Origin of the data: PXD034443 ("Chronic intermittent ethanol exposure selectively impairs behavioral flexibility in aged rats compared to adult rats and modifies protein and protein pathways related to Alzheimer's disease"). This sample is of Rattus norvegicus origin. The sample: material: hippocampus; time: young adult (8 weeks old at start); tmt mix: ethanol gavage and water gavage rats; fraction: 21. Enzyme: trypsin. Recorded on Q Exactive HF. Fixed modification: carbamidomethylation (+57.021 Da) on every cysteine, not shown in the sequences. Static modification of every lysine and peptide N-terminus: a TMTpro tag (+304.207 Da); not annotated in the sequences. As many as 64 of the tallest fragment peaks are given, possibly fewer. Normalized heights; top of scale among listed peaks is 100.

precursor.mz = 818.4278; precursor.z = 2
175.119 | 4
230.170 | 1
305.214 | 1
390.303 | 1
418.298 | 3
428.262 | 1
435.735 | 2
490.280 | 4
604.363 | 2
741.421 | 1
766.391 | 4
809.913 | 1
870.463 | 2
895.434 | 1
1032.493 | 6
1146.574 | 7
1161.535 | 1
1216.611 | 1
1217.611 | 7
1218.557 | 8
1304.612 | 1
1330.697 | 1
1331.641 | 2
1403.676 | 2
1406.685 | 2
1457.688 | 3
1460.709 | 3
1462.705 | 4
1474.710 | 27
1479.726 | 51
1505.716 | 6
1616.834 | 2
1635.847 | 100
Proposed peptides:
  LGEHEFEALMR [0.99]
Modifications: only the fixed ones; Chemical formula: C66[13C]7H115N17[15N]2O21S; Calculated mass: 1634.8411 Da; Error: -0.0 ppm; Matched intensity: 59%; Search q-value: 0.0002; Source protein: Beta-adducin (Add2, Q05764); Precursor neutral mass: 1634.841 Da; Stretches of unproven order: F6-E7
Assigned peaks:
1635.847 prec
1218.557 y10
1146.574 b7
1217.611 b8
1032.493 y8
766.391 y6
490.280 y4
175.119 y1
418.298 b1
870.463 b5
604.363 b3
435.735 b5^2
305.214 whole tag
895.434 y7
390.303 a1
1330.697 b9
741.421 b4
1161.535 y9
809.913 prec-NH3^2